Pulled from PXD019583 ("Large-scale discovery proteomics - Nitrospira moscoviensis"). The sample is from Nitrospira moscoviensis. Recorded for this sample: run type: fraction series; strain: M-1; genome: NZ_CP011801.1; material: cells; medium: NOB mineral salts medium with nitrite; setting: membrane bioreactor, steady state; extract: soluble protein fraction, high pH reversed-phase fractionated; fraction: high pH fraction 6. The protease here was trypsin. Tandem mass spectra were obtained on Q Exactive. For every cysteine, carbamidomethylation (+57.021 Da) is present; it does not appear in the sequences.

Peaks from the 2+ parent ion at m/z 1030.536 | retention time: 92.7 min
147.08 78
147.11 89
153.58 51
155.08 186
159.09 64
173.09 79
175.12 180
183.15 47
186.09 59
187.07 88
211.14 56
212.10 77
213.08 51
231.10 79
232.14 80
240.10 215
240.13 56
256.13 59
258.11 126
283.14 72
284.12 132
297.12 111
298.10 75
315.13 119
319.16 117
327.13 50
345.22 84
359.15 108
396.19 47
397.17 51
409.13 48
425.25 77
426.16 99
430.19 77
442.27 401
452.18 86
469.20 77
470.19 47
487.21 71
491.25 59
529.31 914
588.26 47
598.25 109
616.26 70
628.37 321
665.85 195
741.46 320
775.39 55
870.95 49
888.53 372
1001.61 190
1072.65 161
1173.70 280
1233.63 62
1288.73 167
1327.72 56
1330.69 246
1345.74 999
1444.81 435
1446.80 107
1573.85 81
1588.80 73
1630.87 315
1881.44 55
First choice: ATEQGEVGDTALFLVSPLGR (confidence 99%)
Modifications: none
Chemical formula: C90H146N24O31
Monoisotopic mass: 2059.0586 Da
Explained intensity: 79%
Cleavages seen: 17 of 19
Protein's organism: Nitrospira moscoviensis
Peak identities:
- b2-H2O, 155.08
- b2, 173.09
- y1, 175.12
- int PL-CO, 183.15
- int QG, 186.09
- int GE, 187.07
- int PL, 211.14
- int TE-H2O, 213.08
- int TE, 231.10
- y2, 232.14
- int EQ-H2O, 240.10
- int EQ, 258.11
- b3-H2O, 284.12
- int EQG-H2O, 297.12
- int EQG, 315.13
- y3, 345.22
- int TEQ, 359.15
- y4-NH3, 425.25
- b4, 430.19
- y4, 442.27
- b5-H2O, 469.20
- b5-NH3, 470.19
- b5, 487.21
- y5, 529.31
- a6, 588.26
- b6-H2O, 598.25
- b6, 616.26
- y6, 628.37
- y7, 741.46
- y8, 888.53
- y9, 1001.61
- y10, 1072.65
- y11, 1173.70
- y12, 1288.73
- y13-H2O, 1327.72
- y13, 1345.74
- y14, 1444.81
- y15, 1573.85
- y16, 1630.87